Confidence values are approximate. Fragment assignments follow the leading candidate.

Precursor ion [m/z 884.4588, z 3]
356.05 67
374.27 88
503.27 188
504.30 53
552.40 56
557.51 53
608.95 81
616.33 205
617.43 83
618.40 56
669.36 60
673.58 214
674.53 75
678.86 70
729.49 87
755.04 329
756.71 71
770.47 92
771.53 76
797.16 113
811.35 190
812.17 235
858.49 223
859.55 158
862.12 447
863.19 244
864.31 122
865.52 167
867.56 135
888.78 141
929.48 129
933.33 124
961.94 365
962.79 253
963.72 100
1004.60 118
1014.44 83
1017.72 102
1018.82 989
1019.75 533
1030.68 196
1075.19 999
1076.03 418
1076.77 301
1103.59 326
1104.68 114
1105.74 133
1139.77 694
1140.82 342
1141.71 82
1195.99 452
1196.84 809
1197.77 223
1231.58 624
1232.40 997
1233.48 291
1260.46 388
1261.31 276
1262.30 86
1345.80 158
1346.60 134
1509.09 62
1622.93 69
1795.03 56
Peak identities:
m/z 374.27: y4
m/z 503.27: y5 +E
m/z 616.33: y6 +L
m/z 729.49: y7 +I
m/z 858.49: y8 +E
m/z 929.48: y9 +A
m/z 1030.68: y10 +T
m/z 552.40: b7
m/z 933.33: b10 +YM(ox)A
m/z 1004.60: b11 +A
m/z 1103.59: b12 +V
m/z 608.95: b13++ +L
m/z 1345.80: b14 +E
m/z 673.58: b14++
m/z 755.04: b15++ +Y
m/z 811.35: b16++ +L
m/z 862.12: b17++ +T
m/z 961.94: b19++ +AE
m/z 1018.82: b20++ +I
m/z 1075.19: b21++ +L
m/z 1139.77: b22++ +E
m/z 1195.99: b23++ +L
m/z 1231.58: b24++ +A
m/z 1260.46: b25++ +G
m/z 504.30: y5 M+1
m/z 617.43: y6 M+1
m/z 859.55: y8 M+1
m/z 1104.68: b12 M+1
m/z 1346.60: b14 M+1
Putative peptide: VGAGAPVYM(ox)AAVLEYLTAEILELAGN [0.85]; something else [0.15]
Mods: oxidation on M9 | Molecular formula: C120H191N27O38S | Calculated monoisotopic mass: 2650.3564 Da | Precursor error: -0.7 ppm | Bond coverage: 17 of 25 | Measured neutral mass: 2650.355 Da | Termini: one end was not made by the enzyme

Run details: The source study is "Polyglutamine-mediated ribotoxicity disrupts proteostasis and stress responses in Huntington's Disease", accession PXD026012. Species in the dataset: Homo sapiens and Mus musculus. Sample conditions: method: CID, ion trap MS/MS peak list (MaxQuant). The proteins had been digested by trypsin. Fragments were measured at unit resolution, so match them within 0.5 m/z.